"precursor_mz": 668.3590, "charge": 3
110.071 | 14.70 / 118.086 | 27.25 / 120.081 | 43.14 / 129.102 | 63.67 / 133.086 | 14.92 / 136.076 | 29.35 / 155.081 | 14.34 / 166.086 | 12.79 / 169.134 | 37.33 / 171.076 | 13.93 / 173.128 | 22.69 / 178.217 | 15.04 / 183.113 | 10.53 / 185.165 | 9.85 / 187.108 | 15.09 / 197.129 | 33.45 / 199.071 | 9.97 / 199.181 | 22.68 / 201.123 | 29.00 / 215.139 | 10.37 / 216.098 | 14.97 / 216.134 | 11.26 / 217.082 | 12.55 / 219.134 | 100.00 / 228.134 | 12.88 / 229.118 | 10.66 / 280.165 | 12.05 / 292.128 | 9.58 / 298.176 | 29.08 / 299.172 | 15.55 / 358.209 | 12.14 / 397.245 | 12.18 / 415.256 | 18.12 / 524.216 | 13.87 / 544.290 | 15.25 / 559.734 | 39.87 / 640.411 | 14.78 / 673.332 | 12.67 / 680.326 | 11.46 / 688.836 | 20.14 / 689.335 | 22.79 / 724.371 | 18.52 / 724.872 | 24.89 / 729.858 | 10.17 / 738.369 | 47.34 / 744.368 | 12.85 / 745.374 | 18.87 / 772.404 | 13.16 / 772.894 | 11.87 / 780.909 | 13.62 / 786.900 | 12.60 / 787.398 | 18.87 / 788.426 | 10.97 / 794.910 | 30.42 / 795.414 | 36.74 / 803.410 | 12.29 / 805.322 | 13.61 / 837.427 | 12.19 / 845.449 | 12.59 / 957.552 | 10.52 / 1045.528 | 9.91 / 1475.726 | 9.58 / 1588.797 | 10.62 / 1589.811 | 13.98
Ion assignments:
y1: 118.086
y2: 219.134
y4: 415.256
b2: 216.134
b4: 358.209
b5: 544.290
b6: 673.332
b7: 744.368
b13^2+: 688.836
b14: 1475.726
b14^2+: 738.369
b15^2+: 794.910
y2-H2O: 201.123
y4-H2O: 397.245
b13-NH3^2+: 680.326
b14-NH3^2+: 729.858
internal PVT-H2O: 280.165
internal PVT: 298.176
imm(F): 120.081
b13^2+ iso1: 689.335
b15^2+ iso1: 795.414
Peptide: SKAAWEAGKFGNEVIPVTV
Estimated confidence: 99%
Chemical formula: C92H143N23O27; Monoisotopic mass: 2002.0524 Da; Intensity explained: 42%; From protein: Acetyl-CoA acetyltransferase, mitochondrial (ACAT1, P24752); Position in protein: 222-240; Precursor neutral mass: 2002.055 Da; Residues the ladder does not order: S1-K2, G8-E13, P16-V17

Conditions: The sample is from Homo sapiens. The sample: extract: HLA-I bound peptides (immunoprecipitation). Prep note: protease digestion skipped. Instrument: Orbitrap Fusion Lumos; fragmentation: HCD.